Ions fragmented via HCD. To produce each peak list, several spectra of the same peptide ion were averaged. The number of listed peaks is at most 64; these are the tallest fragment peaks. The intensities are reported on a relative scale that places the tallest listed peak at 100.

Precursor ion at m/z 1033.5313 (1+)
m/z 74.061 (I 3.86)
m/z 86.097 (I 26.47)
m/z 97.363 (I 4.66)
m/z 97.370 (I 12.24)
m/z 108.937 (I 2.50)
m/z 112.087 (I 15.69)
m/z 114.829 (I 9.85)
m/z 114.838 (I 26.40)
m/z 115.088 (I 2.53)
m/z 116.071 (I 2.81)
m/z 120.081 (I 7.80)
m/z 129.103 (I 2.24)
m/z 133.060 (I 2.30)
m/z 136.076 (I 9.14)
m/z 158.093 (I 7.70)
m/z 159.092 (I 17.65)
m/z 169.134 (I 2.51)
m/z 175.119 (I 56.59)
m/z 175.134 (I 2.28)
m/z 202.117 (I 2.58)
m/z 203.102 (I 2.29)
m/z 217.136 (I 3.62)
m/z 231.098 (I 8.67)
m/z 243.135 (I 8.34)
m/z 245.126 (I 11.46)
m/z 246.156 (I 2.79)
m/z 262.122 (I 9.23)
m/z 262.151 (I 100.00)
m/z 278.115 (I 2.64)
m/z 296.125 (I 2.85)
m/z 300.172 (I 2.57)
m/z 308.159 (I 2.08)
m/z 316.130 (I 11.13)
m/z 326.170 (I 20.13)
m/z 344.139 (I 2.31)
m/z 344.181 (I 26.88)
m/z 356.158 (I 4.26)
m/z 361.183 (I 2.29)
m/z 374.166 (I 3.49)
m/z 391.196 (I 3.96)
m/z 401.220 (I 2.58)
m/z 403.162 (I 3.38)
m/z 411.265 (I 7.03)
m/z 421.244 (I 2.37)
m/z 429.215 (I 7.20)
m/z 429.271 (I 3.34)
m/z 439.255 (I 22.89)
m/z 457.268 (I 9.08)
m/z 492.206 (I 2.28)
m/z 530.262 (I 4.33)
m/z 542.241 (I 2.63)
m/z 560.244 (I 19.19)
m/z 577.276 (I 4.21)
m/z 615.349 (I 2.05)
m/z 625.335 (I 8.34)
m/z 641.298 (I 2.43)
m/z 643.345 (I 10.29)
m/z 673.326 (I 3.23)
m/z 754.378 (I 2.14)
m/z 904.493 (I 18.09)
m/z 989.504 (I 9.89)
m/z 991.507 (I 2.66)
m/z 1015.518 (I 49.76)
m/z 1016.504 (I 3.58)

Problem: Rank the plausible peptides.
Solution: ELTLWESR
Confidence: 0.99

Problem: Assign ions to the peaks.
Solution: y1 at 175.119 | y2 at 262.151 | y3 at 391.196 | y4 at 577.276 | y7 at 904.493 | b2 at 243.135 | b3 at 344.181 | b4 at 457.268 | b5 at 643.345 | y4-NH3 at 560.244 | y5-NH3 at 673.326 | b4-H2O at 439.255 | b5-H2O at 625.335 | b6-H2O at 754.378 | a4 at 429.271 | a5 at 615.349 | precursor-H2O at 1015.518 | precursor-NH3 at 1016.504 | int(LW) at 300.172 | int(WE) at 316.130 | int(TLW) at 401.220 | int(WES) at 403.162 | int(LWE) at 429.215 | int(TLWE) at 530.262 | imm. T at 74.061 | imm. L/I at 86.097 | imm. R-NH3 at 112.087 | imm. W at 159.092

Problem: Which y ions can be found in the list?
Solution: y1, y2, y3, y4 and y7.

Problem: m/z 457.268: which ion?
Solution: The peak at m/z 457.268 comes from b4, that is, the first 4 residues (ELTL), charge 1+.

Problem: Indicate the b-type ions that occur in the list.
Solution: b2, b3, b4 and b5.

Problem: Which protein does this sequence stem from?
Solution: Stringent starvation protein A (sspA, P0ACA3), residues 66 to 73.